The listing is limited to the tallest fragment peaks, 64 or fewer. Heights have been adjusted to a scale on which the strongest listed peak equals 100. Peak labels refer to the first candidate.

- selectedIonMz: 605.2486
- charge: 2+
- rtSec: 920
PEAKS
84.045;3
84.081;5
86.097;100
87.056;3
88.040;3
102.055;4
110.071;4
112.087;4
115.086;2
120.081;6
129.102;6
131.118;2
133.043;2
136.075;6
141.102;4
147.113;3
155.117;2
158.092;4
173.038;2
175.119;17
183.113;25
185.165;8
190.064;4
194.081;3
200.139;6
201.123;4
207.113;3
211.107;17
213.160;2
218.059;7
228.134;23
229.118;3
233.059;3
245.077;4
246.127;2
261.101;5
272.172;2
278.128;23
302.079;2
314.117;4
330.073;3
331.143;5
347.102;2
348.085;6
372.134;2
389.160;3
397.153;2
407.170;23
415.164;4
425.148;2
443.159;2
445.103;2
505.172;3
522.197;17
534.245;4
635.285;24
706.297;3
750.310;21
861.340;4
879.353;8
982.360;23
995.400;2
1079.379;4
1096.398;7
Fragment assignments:
* 175.119 = y1
* 278.128 = y2
* 407.170 = y3
* 522.197 = y4
* 635.285 = y5
* 750.310 = y6
* 879.353 = y7
* 982.360 = y8
* 1096.398 = y9
* 228.134 = b2
* 331.143 = b3
* 158.092 = y1-NH3
* 261.101 = y2-NH3
* 389.160 = y3-H2O
* 505.172 = y4-NH3
* 861.340 = y7-H2O
* 1079.379 = y9-NH3
* 211.107 = b2-NH3
* 314.117 = b3-NH3
* 443.159 = b4-NH3
* 200.139 = a2
* 190.064 = NC-CO internal
* 201.123 = DI-CO internal
* 218.059 = NC internal
* 229.118 = DI internal
* 233.059 = CE internal
* 245.077 = ED internal
* 330.073 = CED-H2O internal
* 347.102 = NCE internal
* 348.085 = CED internal
* 84.045 = imm(E-H2O)
* 86.097 = imm(L/I)
* 87.056 = imm(N)
* 88.040 = imm(D)
* 102.055 = imm(E)
* 112.087 = imm(R-NH3)
Sequence: LNCEDIDECR [secure]
Modifications: none
Molecular formula: C46H76N14O20S2
Calculated mass: 1208.4802 Da
Error: +2.0 ppm
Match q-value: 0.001
Organism: Homo sapiens
Precursor neutral mass: 1208.483 Da
Stretches of unproven order: none

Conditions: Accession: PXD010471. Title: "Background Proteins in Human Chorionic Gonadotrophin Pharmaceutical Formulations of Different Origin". organism=Homo sapiens. Peptides were generated by digestion with trypsin. Instrument and fragmentation method: Q Exactive, HCD.